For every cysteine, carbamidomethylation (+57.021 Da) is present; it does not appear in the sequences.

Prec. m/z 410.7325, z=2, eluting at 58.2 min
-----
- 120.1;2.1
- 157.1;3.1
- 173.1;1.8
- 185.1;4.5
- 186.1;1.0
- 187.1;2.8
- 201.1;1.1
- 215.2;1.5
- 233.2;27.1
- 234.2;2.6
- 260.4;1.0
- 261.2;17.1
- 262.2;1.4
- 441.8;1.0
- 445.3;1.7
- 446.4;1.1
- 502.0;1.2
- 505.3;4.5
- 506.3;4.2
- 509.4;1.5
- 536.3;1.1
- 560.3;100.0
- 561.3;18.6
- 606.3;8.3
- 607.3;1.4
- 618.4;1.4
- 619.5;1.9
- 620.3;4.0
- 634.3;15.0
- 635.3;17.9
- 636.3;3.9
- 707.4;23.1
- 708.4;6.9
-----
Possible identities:
#1 LFGLENK [0.45]
#2 IANLFDK [0.25]
Ions assigned (best match): immonium F 120.1; a2 233.2; y2 or b2 261.2; y5 560.3; y5 iso1 561.3; y6 707.4; y6 iso1 708.4

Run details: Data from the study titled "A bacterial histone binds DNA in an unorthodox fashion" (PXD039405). Recorded for this sample: organism: Bdellovibrio bacteriovorus; material: cells; extract: sucrose gradient top fraction (soluble cytosolic proteins); method: LTQ Orbitrap Velos, CID, 120 min stepped gradient. Proteins were proteolysed with trypsin. Fragment ions were generated by CID. Fragments were measured at unit resolution, so match them within 0.5 m/z.